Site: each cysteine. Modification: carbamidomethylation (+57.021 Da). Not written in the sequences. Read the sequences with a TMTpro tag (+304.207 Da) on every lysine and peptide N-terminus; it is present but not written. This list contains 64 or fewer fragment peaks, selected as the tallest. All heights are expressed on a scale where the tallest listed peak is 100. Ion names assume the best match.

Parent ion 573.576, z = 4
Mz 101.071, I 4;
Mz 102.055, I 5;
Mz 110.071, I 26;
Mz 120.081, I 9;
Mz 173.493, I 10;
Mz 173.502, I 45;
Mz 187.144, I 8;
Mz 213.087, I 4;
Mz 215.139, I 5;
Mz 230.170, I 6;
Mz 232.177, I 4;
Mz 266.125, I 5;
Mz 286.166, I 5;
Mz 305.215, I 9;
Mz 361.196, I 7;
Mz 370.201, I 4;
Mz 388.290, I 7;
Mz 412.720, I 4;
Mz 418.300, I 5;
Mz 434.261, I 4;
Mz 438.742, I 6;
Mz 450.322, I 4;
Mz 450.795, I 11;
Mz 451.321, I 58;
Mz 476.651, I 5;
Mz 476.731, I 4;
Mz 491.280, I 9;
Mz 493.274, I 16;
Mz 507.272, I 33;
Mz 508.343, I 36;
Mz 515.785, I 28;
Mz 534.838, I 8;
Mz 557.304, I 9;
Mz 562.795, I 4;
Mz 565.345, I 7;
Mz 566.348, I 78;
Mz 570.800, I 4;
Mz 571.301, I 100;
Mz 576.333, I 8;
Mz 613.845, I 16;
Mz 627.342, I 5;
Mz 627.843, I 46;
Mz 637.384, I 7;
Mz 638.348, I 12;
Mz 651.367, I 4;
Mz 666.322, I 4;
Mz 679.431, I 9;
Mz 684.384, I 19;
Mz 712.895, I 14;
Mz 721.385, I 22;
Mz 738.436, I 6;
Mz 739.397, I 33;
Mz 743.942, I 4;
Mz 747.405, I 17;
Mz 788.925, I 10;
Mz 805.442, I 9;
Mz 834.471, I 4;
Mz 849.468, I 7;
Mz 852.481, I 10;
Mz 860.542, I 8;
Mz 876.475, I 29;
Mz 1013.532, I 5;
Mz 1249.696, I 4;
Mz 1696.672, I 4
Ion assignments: 451.321 (y1), 566.348 (y2), 679.431 (y3), 434.261 (b1), 576.333 (b3), 805.442 (b5), 876.475 (b6), 1013.532 (b7), 507.272 (b7++), 571.301 (b8++), 627.843 (b9++), 684.384 (b10++), 712.895 (b11++), 747.405 (b12-H2O++), 187.144 (TI-CO internal), 215.139 (TI internal), 266.125 (HQ internal), 101.071 (immonium Q), 102.055 (immonium E), 110.071 (immonium H), 305.215 (intact tag)
Possible sequences: {"EAATQAHQILGSTIDK": "very high, 99%"}
Modifications: only the fixed ones | Monoisotopic mass: 2290.2778 Da | Intensity explained: 54% | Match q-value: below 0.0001 | Species: Mus musculus
Likely interfering peptide: GEFTIETEGK/3 at m/z 573.66, with 491.280 (b2), 508.343 (y2), 637.384 (y3), 638.348 (b3), 738.436 (y4), 739.397 (b4), 852.481 (b5)

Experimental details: The specimen is from Mus musculus. Digestion: trypsin. Fragment spectra were generated by HCD and measured on Orbitrap Fusion.